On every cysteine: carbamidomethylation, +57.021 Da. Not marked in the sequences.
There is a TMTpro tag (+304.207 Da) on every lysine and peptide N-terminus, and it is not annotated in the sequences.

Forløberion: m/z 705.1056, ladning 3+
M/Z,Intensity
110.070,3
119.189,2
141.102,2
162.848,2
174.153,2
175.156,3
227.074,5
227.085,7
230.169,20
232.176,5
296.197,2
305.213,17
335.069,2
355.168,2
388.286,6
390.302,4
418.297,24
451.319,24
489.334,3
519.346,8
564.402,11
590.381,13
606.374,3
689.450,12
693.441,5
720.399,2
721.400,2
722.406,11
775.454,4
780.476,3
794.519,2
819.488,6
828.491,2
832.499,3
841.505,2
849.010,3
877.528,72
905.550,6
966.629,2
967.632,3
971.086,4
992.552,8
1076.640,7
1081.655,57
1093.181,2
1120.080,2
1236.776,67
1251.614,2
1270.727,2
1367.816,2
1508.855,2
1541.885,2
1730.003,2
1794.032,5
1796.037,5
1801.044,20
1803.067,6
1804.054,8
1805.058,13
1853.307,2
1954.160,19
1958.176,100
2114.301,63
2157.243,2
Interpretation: LTAVKDPSELK
Match probability: 99%
Next best: none
PTMs: only the fixed ones
Elemental formula: C77[13C]21H168N16[15N]6O27
Theoretical neutral mass: 2112.2976 Da
Precursor error: -1.2 ppm
Neutral mass: 2112.295 Da
Residues whose order the peaks leave open: none
Annotation: 451.319 is y(1), 564.402 is y(2), 693.441 is y(3), 780.476 is y(4), 877.528 is y(5), 992.552 is y(6), 418.297 is b(1), 519.346 is b(2), 590.381 is b(3), 689.450 is b(4), 1236.776 is b(6), 775.454 is b(9)(2+), 390.302 is a(1), 305.213 is whole tag

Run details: Proteins were cut into peptides with trypsin. Instrument of acquisition: Orbitrap Exploris 480. Note that fragments of known charge are reported as if singly charged.